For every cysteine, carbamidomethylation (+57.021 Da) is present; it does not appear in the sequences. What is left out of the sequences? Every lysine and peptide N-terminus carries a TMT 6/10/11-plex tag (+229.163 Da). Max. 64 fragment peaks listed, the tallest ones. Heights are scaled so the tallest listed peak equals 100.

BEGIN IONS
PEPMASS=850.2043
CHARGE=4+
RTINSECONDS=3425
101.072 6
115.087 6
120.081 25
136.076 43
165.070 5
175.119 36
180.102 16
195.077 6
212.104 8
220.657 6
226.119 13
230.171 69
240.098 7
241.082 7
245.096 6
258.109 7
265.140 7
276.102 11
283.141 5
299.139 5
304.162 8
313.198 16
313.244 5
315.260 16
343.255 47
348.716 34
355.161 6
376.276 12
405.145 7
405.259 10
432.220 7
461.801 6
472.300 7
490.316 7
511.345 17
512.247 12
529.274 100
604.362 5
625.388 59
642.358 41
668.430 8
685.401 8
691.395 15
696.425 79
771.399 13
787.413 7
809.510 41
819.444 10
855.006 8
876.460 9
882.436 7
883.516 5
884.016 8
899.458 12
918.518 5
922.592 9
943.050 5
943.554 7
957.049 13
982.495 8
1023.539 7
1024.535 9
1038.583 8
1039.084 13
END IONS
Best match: LPANALLGEENKGFYYLM(ox)QELPQER - confident, 99%
Monoisotopic mass: 3396.7794 Da; Precursor error: +2.6 ppm; Share of listed intensity explained: 76%; Bond coverage: 17 of 24; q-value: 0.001; From protein: Long-chain specific acyl-CoA dehydrogenase, mitochondrial (Acadl, P51174); Location: 268-292; Residues whose order the peaks leave open: P2-A3, G8-K12, Y16-M18
Ions assigned: 175.119 [y1 +R], 304.162 [y2 +E], 432.220 [y3 +Q], 529.274 [y4 +P], 265.140 [y4++], 642.358 [y5 +L], 771.399 [y6 +E], 899.458 [y7 +Q], 343.255 [b1 +L], 511.345 [b3 +PA], 625.388 [b4 +N], 696.425 [b5 +A], 809.510 [b6 +L], 922.592 [b7 +L], 855.006 [b12++], 883.516 [b13++ +G], 957.049 [b14++ +F], 1038.583 [b15++ +Y], 512.247 [y4-NH3], 882.436 [y7-NH3], 982.495 [y8-CH4SO], 315.260 [a1], 668.430 [a5], 226.119 [int PQ], 240.098 [int QE-H2O], 258.109 [int QE], 276.102 [int M(ox)Q], 283.141 [int PAN], 355.161 [int PQE], 405.145 [int M(ox)QE], 101.072 [imm Q], 120.081 [imm F], 136.076 [imm Y], 230.171 [cleaved tag], 884.016 [b13++ iso1], 1039.084 [b15++ iso1]

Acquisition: Sample from Mus musculus. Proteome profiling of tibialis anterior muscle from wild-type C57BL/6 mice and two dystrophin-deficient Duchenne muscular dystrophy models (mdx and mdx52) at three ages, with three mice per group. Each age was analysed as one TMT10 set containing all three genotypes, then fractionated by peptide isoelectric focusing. Experimental condition: strain: C57BL/6 background; material: tibialis anterior muscle; health: mixed: healthy and Duchenne muscular dystrophy models; time: 16 weeks of age; multiplexed genotypes: wild type, mdx, mdx52 (3 mice each); fraction: IEF fraction 51. The digesting enzyme was trypsin. Fragmentation by HCD; spectra measured on Q Exactive.